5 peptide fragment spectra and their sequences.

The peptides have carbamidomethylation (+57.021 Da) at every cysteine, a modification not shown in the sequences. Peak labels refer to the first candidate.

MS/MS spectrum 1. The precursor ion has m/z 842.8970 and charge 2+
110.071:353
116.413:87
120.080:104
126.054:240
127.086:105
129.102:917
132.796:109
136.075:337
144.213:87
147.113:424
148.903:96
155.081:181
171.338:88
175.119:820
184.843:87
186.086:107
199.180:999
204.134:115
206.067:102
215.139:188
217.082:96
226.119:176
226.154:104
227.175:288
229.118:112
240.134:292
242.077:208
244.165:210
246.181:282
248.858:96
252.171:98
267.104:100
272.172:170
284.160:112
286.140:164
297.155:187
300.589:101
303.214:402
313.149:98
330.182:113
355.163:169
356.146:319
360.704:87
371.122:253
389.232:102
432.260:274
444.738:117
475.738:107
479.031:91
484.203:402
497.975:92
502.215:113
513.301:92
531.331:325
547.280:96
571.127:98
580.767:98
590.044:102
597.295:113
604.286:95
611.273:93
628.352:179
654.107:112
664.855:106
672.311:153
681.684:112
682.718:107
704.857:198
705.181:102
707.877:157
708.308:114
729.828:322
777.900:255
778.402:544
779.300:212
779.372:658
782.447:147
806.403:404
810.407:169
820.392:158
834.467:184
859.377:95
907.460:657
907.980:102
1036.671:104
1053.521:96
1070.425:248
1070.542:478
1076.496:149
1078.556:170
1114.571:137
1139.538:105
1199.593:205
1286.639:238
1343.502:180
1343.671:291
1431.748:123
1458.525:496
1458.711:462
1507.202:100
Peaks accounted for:
- y1 +R, 175.12
- y2 +K, 303.21
- y3 +E, 432.26
- y4 +V, 531.33
- y11²⁺, 672.31
- b2 +LL, 227.18
- y5-H2O, 628.35
- b6-H2O, 597.30
- a2, 199.18
- imm(Y), 136.08
Call: LLDGSEYTCDVEKR (90%)
Formula: C70H113N19O27S
Theoretical neutral mass: 1683.7774 Da
Share of listed intensity explained: 19%

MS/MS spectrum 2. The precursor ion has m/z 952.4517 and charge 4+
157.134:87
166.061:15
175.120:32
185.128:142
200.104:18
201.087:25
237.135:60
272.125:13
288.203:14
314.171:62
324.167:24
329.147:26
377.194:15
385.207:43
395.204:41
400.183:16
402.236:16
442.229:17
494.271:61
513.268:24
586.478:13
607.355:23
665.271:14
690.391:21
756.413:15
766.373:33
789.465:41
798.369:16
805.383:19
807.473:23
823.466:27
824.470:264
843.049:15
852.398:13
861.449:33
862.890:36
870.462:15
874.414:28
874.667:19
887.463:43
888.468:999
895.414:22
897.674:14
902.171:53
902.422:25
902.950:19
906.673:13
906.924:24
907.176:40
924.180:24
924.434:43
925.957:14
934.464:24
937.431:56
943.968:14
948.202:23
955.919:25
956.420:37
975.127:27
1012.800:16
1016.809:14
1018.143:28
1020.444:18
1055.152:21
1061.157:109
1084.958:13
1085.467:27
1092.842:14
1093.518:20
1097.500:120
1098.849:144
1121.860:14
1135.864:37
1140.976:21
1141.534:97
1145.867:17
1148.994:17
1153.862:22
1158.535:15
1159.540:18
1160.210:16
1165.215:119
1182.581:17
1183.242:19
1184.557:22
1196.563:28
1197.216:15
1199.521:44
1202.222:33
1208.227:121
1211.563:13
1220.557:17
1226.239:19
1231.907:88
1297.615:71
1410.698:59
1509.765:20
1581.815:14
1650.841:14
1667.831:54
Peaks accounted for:
- y6, 766.37
- y7 +E, 895.41
- y13²⁺, 798.37
- y14²⁺ +E, 862.89
- y16²⁺ +GE, 955.92
- y17²⁺ +E, 1020.44
- y18²⁺ +E, 1084.96
- y19²⁺ +Q, 1148.99
- y20²⁺ +T, 1199.52
- y23³⁺ +RQK, 937.43
- y24³⁺ +L, 975.13
- y25³⁺ +E, 1018.14
- y26³⁺ +E, 1061.16
- y27³⁺ +I, 1098.85
- y28³⁺ +Q, 1141.53
- y29³⁺ +A, 1165.22
- y30³⁺ +E, 1208.23
- y31³⁺ +A, 1231.91
- y31⁴⁺, 924.18
- b2 +LA, 185.13
- b3 +E, 314.17
- b4 +A, 385.21
- b5 +Q, 513.27
- a2, 157.13
- precursor-NH3⁴⁺, 948.20
- internal AEA, 272.13
- internal EAQ, 329.15
- internal AEAQ, 400.18
- internal EAQI, 442.23
- y31⁴⁺ M+1, 924.43
- y16²⁺ M+1, 956.42
- y18²⁺ M+1, 1085.47
Call: LAEAQIEELRQKTQEEGEERAESEQEAYLRED (99%)
Formula: C157H252N46O64
Theoretical neutral mass: 3805.7878 Da
Share of listed intensity explained: 35%

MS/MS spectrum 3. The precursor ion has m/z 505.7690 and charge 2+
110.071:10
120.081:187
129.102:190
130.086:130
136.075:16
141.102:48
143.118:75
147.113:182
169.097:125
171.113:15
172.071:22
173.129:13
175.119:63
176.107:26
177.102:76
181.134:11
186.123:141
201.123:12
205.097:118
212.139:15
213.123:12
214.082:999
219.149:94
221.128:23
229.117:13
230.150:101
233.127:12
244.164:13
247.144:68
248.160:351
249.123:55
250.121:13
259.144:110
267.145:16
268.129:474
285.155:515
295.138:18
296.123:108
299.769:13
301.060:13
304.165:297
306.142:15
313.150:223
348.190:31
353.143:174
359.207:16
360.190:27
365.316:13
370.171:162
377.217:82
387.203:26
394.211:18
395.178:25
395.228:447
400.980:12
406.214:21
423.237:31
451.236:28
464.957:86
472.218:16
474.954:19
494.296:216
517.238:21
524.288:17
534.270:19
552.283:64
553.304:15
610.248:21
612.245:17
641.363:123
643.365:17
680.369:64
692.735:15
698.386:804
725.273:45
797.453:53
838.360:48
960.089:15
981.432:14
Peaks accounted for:
- y1 +K, 147.11
- y2 +T, 248.16
- y3 +F, 395.23
- y4 +V, 494.30
- y5 +F, 641.36
- y6 +G, 698.39
- y7 +V, 797.45
- b2 +(+42.01)-GN, 214.08
- b3 +V, 313.15
- b4 +G, 370.17
- b5 +F, 517.24
- y1-H2O, 129.10
- y1-NH3, 130.09
- y2-H2O, 230.15
- y3-H2O, 377.22
- y6-H2O, 680.37
- b3-H2O, 295.14
- b3-NH3, 296.12
- b4-NH3, 353.14
- a3, 285.16
- internal GF-CO, 177.10
- internal GF, 205.10
- internal FV-CO, 219.15
- internal FT-CO, 221.13
- internal FV, 247.14
- internal FT, 249.12
- internal VGF, 304.17
- internal VFT, 348.19
- internal FVF, 394.21
- internal GFVF, 451.24
- imm(F), 120.08
Call: (+42.01)-GNVGFVFTK (99%)
Formula: C48H71N11O13
Theoretical neutral mass: 1009.5233 Da
Share of listed intensity explained: 76%

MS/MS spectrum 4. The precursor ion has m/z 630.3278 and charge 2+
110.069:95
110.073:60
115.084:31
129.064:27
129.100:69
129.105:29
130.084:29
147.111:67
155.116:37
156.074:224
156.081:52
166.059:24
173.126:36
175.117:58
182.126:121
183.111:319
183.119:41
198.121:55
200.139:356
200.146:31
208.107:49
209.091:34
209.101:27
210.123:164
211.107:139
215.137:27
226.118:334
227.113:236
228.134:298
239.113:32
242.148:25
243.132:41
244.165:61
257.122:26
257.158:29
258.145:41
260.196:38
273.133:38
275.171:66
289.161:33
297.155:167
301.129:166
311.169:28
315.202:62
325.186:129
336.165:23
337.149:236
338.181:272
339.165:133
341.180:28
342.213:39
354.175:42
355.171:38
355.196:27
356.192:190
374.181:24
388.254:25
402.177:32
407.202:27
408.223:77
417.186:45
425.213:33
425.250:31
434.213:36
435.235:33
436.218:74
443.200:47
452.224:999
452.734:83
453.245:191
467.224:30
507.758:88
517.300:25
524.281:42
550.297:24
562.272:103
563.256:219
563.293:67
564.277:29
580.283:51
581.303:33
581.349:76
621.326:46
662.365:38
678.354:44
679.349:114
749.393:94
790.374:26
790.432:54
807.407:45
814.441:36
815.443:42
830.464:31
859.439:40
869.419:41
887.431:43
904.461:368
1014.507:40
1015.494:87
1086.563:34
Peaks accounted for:
- y1 +H, 156.07
- y2 +A, 227.11
- y3 +Q, 355.17
- y4 +P, 452.22
- y5 +Q, 580.28
- y6 +V, 679.35
- y7 +Q, 807.41
- y8 +P, 904.46
- y8²⁺, 452.73
- b2 +QV, 228.13
- b3 +Q, 356.19
- b4 +P, 453.25
- b5 +Q, 581.30
- y2-H2O, 209.10
- y4-H2O, 434.21
- y5-NH3, 563.26
- y7-NH3, 790.37
- y8-NH3, 887.43
- y9-NH3, 1015.49
- b2-H2O, 210.12
- b2-NH3, 211.11
- b3-H2O, 338.18
- b3-NH3, 339.17
- b4-H2O, 435.24
- b4-NH3, 436.22
- b5-H2O, 563.29
- b5-NH3, 564.28
- b6-H2O, 662.37
- b10-H2O, 1086.56
- a2, 200.14
- a4, 425.25
- precursor-H2O²⁺, 621.33
- internal QP-CO, 198.12
- internal QP, 226.12
- internal PQA, 297.16
- internal VQP, 325.19
- internal QPQ, 354.18
- internal QPQA, 425.21
- internal PQVQP, 550.30
- internal PQVQPQ, 678.35
- imm(H), 110.07
Call: QVQPQVQPQAH (99%)
Formula: C54H86N18O17
Theoretical neutral mass: 1258.6418 Da
Share of listed intensity explained: 63%

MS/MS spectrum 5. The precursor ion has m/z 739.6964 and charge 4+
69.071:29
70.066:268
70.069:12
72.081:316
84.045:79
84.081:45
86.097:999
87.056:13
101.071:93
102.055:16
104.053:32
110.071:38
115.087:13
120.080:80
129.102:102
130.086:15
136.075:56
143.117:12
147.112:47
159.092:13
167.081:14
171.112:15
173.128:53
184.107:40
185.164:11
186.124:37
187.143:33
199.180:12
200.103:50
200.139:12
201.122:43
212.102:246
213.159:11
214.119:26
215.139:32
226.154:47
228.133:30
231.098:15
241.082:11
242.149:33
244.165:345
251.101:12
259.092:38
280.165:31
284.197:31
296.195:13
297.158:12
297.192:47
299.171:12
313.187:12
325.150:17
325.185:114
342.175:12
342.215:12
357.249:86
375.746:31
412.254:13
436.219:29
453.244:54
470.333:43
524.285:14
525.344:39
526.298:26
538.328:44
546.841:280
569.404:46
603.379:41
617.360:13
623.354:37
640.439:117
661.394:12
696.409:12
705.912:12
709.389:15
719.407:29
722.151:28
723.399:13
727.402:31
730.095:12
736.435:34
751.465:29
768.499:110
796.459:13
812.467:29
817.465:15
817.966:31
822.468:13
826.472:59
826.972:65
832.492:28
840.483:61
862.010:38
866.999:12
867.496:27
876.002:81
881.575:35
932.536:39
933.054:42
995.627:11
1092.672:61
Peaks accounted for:
- y1 +K, 147.11
- y2 +P, 244.17
- y3 +L, 357.25
- y4 +L, 470.33
- y5 +V, 569.40
- y6 +A, 640.44
- y7 +Q, 768.50
- y8 +I, 881.58
- y9 +N, 995.63
- y10 +P, 1092.67
- y10²⁺, 546.84
- y11²⁺ +L, 603.38
- b2 +EE, 259.09
- b6, 727.40
- b7 +L, 840.48
- b16²⁺, 826.47
- b17²⁺ +V, 876.00
- b18²⁺ +L, 932.54
- b21³⁺ +PNI, 730.10
- b23³⁺ +QA, 796.46
- y1-H2O, 129.10
- y1-NH3, 130.09
- y2-H2O, 226.15
- y7-NH3, 751.47
- y10-NH3²⁺, 538.33
- b2-H2O, 241.08
- b6-H2O, 709.39
- b7-H2O, 822.47
- b12-NH3²⁺, 661.39
- b13-H2O²⁺, 696.41
- b16-H2O²⁺, 817.47
- b16-NH3²⁺, 817.97
- b17-H2O²⁺, 867.00
- b17-NH3²⁺, 867.50
- a1, 102.06
- a2, 231.10
- internal LG-CO, 143.12
- internal LG, 171.11
- internal VT-CO, 173.13
- internal PN-CO, 184.11
- internal VL-CO, 185.16
- internal GK, 186.12
- internal TI-CO, 187.14
- internal AQ, 200.10
- internal LN-CO, 200.14
- internal VT, 201.12
- internal PN, 212.10
- internal VL, 213.16
- internal GGV, 214.12
- internal TI, 215.14
- internal LN, 228.13
- internal IQ, 242.15
- internal LLG, 284.20
- internal QAV, 299.17
- internal IAQ, 313.19
- internal LPN, 325.19
- internal QGGV, 342.18
- internal IQAV, 412.25
- internal PNIQ, 453.24
- internal PNIQA, 524.29
- internal PNIQAV, 623.35
- imm(P), 70.07
- imm(V), 72.08
- imm(E-H2O), 84.05
- imm(K-NH3), 84.08
- imm(L/I), 86.10
- imm(N), 87.06
- imm(Q), 101.07
- b16²⁺ M+1, 826.97
Call: EELNKLLGKVTIAQGGVLPNIQAVLLPK (99%)
Formula: C135H235N35O38
Theoretical neutral mass: 2954.7532 Da
Share of listed intensity explained: 85%

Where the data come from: The origin of the sample is Homo sapiens. The data were collected using HCD fragmentation.